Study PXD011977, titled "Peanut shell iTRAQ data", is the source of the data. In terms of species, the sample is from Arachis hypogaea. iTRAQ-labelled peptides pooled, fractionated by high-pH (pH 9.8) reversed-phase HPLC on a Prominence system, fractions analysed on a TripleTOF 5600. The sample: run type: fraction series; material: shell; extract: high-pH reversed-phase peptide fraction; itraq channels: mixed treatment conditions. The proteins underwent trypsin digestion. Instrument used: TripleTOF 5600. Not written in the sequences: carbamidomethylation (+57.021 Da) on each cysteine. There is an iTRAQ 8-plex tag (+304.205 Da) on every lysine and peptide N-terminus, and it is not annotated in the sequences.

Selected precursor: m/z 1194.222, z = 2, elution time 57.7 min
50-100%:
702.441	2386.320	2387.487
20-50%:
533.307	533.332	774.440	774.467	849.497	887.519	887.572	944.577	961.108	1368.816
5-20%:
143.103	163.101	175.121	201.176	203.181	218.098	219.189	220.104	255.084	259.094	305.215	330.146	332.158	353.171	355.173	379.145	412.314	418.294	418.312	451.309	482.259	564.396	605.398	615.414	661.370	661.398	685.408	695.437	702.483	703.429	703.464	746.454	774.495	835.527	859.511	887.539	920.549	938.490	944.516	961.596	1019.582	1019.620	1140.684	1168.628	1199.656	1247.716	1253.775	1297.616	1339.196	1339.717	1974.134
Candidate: IDQIIGPVLDVAFPPGK (confidence 0.99)
Modifications: only the fixed ones
Explained intensity: 38%
Cleavages seen: 14 of 16
Peak assignments:
418.294 → b1
451.309 → y1
533.332 → b2
605.398 → y3
661.370 → b3
685.408 → y4-NH3
702.441 → y4
774.467 → b4
849.497 → y5
887.539 → b5
920.549 → y6
944.577 → b6
1019.620 → y7
1140.684 → b8
1247.716 → y9
1253.775 → b9
1368.816 → b10